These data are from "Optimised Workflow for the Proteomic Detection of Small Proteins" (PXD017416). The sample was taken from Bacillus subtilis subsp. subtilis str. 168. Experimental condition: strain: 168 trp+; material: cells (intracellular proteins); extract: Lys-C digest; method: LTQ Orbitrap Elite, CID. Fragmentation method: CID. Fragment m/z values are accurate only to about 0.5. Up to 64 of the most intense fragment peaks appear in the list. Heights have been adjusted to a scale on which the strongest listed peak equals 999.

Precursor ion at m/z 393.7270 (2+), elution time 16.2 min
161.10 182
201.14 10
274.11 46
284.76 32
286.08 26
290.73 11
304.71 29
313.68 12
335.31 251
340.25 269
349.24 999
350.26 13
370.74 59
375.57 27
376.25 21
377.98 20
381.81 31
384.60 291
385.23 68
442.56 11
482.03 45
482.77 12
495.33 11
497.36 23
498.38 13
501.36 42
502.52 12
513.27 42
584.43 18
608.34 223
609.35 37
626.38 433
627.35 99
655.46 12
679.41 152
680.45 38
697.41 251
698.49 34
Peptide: ERVGAIAA
Est. probability: 0.99
Modifications: none
Molecular formula: C33H59N11O11
Mass error: -0.1 ppm
Intensity explained: 81%
Bond coverage: 5 of 7
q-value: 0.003
Species: Bacillus subtilis
Measured neutral mass: 785.439 Da
Interpreted peaks: 161.10: y2, 274.11: y3, 286.08: b2, 340.25: b7-H2O 2+, 349.24: b7 2+, 384.60: parent-H2O 2+, 385.23: b3, 501.36: y6, 502.52: y6 isotope, 513.27: b5, 608.34: b6-H2O, 626.38: b6, 627.35: b6 isotope, 679.41: b7-H2O, 697.41: b7, 698.49: b7 isotope